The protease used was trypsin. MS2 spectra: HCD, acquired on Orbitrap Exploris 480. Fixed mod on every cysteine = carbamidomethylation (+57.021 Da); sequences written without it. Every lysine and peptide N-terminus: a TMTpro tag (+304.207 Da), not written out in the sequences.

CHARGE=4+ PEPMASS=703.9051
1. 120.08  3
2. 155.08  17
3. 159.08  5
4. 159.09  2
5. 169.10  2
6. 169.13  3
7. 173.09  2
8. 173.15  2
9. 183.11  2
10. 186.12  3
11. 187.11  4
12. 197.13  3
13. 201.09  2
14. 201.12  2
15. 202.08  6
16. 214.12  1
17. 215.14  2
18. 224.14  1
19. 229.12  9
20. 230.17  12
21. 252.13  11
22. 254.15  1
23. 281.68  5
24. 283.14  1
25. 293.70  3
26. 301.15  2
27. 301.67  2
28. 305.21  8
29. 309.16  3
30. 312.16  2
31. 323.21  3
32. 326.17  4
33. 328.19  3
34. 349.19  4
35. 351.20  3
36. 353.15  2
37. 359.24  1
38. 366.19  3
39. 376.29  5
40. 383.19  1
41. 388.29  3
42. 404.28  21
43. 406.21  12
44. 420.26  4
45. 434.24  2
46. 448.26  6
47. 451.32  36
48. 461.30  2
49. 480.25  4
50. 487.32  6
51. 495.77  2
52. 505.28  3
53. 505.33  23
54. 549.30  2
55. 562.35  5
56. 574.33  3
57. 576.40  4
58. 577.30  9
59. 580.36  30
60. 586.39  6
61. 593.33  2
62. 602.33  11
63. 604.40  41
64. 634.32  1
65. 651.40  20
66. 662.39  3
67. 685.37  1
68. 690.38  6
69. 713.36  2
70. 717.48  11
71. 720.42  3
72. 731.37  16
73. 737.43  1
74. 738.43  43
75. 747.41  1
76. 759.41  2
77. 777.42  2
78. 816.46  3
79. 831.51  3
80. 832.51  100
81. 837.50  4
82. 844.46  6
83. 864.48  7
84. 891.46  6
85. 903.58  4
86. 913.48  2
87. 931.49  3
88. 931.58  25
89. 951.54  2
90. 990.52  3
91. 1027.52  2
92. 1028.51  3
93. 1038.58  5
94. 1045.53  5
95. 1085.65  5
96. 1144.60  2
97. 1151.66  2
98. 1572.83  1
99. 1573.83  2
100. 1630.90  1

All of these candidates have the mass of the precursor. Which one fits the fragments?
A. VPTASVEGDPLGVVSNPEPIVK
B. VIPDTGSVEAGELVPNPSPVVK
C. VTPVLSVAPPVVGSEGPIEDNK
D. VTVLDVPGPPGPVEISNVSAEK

Option D: VTVLDVPGPPGPVEISNVSAEK. Tally of matched b and y ions: 2 for A, 3 for B, 3 for C and 18 for D.

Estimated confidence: near certain
Assigned peaks: 155.08 = internal-PG, 159.08 = internal-SA, 169.10 = internal-VS-H2O, 169.13 = internal-VP-CO, 173.09 = internal-AE-CO, 183.11 = internal-TV-H2O, 186.12 = internal-NV-CO, 187.11 = internal-VS, 197.13 = internal-VP, 201.09 = internal-AE, 201.12 = internal-TV, 202.08 = internal-SN, 214.12 = internal-NV, 229.12 = internal-LD, 252.13 = internal-PGP, 254.15 = internal-VPG, 281.68 = y(2)-H2O(2+), 283.14 = internal-SNV-H2O, 301.15 = internal-SNV, 305.21 = whole tag, 309.16 = internal-GPPG, 312.16 = internal-DVP, 326.17 = internal-PVE, 328.19 = internal-VLD, 349.19 = internal-PGPP, 351.20 = internal-VPGP, 376.29 = a(1), 383.19 = internal-GPVE, 404.28 = b(1), 406.21 = internal-PGPPG, 448.26 = internal-PPGPV, 451.32 = y(1), 480.25 = internal-PGPVE, 487.32 = b(2)-H2O, 505.33 = b(2), 562.35 = y(2)-H2O, 576.40 = a(3), 577.30 = internal-PPGPVE, 580.36 = y(2), 586.39 = b(3)-H2O, 593.33 = internal-PGPVEI, 604.40 = b(3), 651.40 = y(3), 690.38 = y(10)(2+), 717.48 = b(4), 720.42 = y(4)-H2O, 738.43 = y(4), 832.51 = b(5), 837.50 = y(5), 864.48 = y(14)(2+), 903.58 = a(6), 931.58 = b(6), 951.54 = y(6), 1038.58 = y(7), 1085.65 = b(8), 1151.66 = y(8), 1630.90 = y(13)